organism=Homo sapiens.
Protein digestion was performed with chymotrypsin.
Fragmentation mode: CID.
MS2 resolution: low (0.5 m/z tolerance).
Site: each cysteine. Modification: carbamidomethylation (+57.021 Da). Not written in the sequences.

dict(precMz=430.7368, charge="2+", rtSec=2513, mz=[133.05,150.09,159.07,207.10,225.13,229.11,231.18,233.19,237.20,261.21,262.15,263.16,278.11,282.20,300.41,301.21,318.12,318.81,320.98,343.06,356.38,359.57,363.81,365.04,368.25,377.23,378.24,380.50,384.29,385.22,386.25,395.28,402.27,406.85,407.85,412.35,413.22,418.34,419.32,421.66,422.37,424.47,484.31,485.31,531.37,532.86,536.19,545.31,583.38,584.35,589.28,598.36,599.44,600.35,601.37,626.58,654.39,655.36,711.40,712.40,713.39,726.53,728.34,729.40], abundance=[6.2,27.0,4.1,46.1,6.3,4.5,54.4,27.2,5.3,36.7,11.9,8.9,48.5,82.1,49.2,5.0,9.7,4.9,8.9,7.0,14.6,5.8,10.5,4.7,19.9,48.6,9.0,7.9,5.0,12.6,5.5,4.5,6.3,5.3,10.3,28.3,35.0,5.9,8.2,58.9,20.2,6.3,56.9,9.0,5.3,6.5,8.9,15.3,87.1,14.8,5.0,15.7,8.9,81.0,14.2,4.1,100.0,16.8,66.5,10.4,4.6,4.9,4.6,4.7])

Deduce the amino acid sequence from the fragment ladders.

The precursor's neutral mass is 859.459 Da, given m/z 430.7368 and charge 2+.

From a start of water plus a proton (19.018), the y ions read from the C-terminal end:
y1 150.09: +131.07 = M
y2 207.10: +57.01 = G
y3 278.11: +71.01 = A
y4 377.23: +99.12 = V
y6 589.28: +212.05 = a gap consistent with D + P, or L/I + V
MH+ exceeds the last y ion by 271.19, corresponding to a gap consistent with D + R

b ladder, starting at 1.007 for a proton, read from the N-terminus:
b? 385.22: +384.21 = an unassigned stretch
b? 484.31: +99.09 = V
b? 583.38: +99.07 = V
b? 654.39: +71.01 = A
b? 711.40: +57.01 = G
From: last b ion; to: whole peptide (MH+ - H2O); difference: 131.06 = M

Given the precursor mass, the b ion at 385.22 and the y ion at 589.28 break bonds that are 113.03 apart: L/I

These steps get as far as {271.19}LVVAGM, leaving the gaps open. Read L as L or I.

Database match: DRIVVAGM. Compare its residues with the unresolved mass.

271.19: DR, 271.128 by calculation
Peptide mass: 859.459 Da (calculated).

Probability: 99%
Peaks accounted for:
| m/z | ion |
|---|---|
| 133.05 | y1-NH3 |
| 150.09 | y1 |
| 207.10 | y2 |
| 278.11 | y3 |
| 356.38 | b7++ |
| 368.25 | b3-NH3 |
| 377.23 | y4 |
| 378.24 | y4 isotope |
| 385.22 | b3 |
| 421.66 | precursor-H2O++ |
| 484.31 | b4 |
| 485.31 | b4 isotope |
| 583.38 | b5 |
| 584.35 | b5 isotope |
| 589.28 | y6 |
| 654.39 | b6 |
| 655.36 | b6 isotope |
| 711.40 | b7 |
| 712.40 | b7 isotope |
| 728.34 | y7-NH3 |